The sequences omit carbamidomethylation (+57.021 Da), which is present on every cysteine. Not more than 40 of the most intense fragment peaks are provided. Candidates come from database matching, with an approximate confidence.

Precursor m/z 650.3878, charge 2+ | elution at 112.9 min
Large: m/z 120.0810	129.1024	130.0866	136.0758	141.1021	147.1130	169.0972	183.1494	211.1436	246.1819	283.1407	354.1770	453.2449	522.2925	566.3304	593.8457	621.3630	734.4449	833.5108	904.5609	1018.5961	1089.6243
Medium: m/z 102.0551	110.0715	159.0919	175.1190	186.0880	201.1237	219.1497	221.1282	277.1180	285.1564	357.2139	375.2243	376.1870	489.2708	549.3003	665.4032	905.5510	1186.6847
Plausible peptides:
1) IPANAVLVFEVK: confident, 99%
Formula: C62H102N14O16 | Matched intensity: 85% | Backbone bonds with an ion: 10 of 11 | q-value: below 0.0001 | Protein match: peptidylprolyl isomerase (DPMN_095461, A0A9D4L7M0) | Protein positions: 120-131 | Precursor neutral mass: 1298.761 Da
Ions assigned:
- 102.0551: E immonium
- 120.0810: F immonium
- 129.1024: y1-H2O
- 130.0866: y1-NH3
- 141.1021: int PA-CO
- 147.1130: y1
- 169.0972: int PA
- 183.1494: a2
- 186.0880: int AN
- 211.1436: b2
- 246.1819: y2
- 277.1180: int FE
- 283.1407: int PAN
- 285.1564: int NAV
- 354.1770: int PANA
- 357.2139: y3-H2O
- 375.2243: y3
- 376.1870: int VFE
- 453.2449: int PANAV
- 489.2708: int LVFE
- 522.2925: y4
- 549.3003: b6-NH3
- 566.3304: b6
- 593.8457: y11²⁺
- 621.3630: y5
- 734.4449: y6
- 833.5108: y7
- 1018.5961: y9
- 1089.6243: y10
- 1186.6847: y11

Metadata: The origin of the sample is Dreissena rostriformis bugensis. Recorded for this sample: material: digestive gland. Digestion enzyme: trypsin. MS used: Q Exactive HF-X.